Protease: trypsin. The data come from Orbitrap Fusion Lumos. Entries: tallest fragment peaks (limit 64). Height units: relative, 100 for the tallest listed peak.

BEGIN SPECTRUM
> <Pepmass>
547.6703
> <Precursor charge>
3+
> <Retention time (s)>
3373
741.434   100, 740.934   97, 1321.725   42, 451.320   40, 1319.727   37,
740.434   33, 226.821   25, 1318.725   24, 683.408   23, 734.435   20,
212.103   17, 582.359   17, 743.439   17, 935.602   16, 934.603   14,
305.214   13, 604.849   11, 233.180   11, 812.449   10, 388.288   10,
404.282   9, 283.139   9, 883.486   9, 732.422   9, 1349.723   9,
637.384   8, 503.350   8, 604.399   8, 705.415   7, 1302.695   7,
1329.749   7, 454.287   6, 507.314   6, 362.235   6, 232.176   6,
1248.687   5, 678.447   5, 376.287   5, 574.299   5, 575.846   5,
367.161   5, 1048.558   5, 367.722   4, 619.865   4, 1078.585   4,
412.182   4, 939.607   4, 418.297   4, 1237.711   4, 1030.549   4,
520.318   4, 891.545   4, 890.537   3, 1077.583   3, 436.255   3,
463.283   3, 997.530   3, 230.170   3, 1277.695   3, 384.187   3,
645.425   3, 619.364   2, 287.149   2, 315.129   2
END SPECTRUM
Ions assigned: 451.320 is y_1 +K(+304.21) | 637.384 is y_3 +GQ(+0.98) | 734.435 is y_4 +P | 367.722 is y_4++ | 890.537 is y_5 +R | 1237.711 is y_8 +VTF | 619.364 is y_8++ | 404.282 is b_1 +(+304.21)-V | 503.350 is b_2 +V | 604.399 is b_3 +T | 454.287 is b_5++ +FR | 376.287 is a_1 | 305.214 is intact tag | 891.545 is y_5 iso1
Best candidate: (+304.21)-VVTFRPGQ(+0.98)K(+304.21)
Assignment confidence: 90%
PTMs: a TMTpro tag on the N-terminus, deamidation on Q8 and a TMTpro tag on K9 | Calculated monoisotopic mass: 1639.9907 Da | Explained intensity: 17% | Cleavages seen: 7 of 8 | Observed mass: 1639.989 Da